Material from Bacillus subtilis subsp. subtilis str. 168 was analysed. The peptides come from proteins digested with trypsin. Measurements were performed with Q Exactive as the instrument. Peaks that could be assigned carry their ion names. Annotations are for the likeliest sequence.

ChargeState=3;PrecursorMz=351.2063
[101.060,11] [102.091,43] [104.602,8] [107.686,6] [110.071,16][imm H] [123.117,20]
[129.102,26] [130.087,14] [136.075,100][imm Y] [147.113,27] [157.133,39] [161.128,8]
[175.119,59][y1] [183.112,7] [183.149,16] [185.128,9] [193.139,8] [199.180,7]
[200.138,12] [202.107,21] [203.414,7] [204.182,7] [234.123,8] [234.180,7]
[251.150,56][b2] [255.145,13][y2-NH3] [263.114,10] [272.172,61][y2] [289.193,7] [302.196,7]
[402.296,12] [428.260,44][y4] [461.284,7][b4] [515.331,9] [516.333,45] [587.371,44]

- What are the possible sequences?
  LHPIYGVPR
P(correct): 0.99

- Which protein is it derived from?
  Glutamate/serine transporter AimA (aimA, Q45577), residues 335 to 343.

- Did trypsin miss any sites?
  Missed sites: 0.